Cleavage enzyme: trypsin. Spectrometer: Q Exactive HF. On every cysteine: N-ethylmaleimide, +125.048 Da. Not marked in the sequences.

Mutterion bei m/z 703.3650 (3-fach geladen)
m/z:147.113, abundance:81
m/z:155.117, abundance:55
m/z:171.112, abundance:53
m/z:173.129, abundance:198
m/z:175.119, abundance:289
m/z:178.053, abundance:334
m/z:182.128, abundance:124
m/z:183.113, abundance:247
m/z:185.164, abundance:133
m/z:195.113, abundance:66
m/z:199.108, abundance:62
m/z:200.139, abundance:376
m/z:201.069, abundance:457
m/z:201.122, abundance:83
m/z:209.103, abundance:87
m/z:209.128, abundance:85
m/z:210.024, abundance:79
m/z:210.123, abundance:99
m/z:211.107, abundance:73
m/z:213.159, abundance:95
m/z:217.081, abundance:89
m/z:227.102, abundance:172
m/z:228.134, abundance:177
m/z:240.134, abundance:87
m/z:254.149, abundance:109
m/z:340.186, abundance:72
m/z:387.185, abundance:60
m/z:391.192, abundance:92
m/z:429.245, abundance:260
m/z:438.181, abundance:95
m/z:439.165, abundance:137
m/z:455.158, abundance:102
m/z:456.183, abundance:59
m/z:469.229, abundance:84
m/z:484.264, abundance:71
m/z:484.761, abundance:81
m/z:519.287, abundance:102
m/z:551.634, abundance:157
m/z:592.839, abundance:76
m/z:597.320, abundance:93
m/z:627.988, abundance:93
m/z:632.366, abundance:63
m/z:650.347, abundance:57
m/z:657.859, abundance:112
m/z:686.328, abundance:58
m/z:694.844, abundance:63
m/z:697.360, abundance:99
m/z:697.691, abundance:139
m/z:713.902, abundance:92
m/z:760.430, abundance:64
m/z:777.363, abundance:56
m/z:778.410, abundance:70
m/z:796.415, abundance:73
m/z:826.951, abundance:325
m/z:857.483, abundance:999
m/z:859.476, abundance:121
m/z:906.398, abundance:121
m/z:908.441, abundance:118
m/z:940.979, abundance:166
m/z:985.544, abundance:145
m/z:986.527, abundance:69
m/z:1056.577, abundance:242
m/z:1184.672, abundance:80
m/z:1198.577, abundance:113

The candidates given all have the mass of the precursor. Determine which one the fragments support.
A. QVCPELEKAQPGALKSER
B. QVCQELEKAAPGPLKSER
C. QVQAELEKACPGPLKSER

QVCPELEKAQPGALKSER, candidate A. How many b and y ions match? 15 for A, 8 for B and 6 for C.

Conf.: 0.99
Ion assignments: 175.12 -> y1, 391.19 -> y3, 519.29 -> y4, 632.37 -> y5, 760.43 -> y7, 857.48 -> y8, 429.25 -> y8++, 985.54 -> y9, 1056.58 -> y10, 1184.67 -> y11, 592.84 -> y11++, 713.90 -> y13++, 826.95 -> y15++, 551.63 -> y15+++, 940.98 -> y16++, 228.13 -> b2, 484.26 -> y9-H2O++, 484.76 -> y9-NH3++, 210.12 -> b2-H2O, 211.11 -> b2-NH3, 438.18 -> b3-H2O, 439.17 -> b3-NH3, 777.36 -> b6-H2O, 906.40 -> b7-H2O, 200.14 -> a2, 697.36 -> precursor-H2O+++, 697.69 -> precursor-NH3+++, 199.11 -> PE-CO internal, 217.08 -> SE internal, 227.10 -> PE internal, 340.19 -> PEL internal, 455.16 -> CPE internal, 469.23 -> PELE internal, 597.32 -> PELEK internal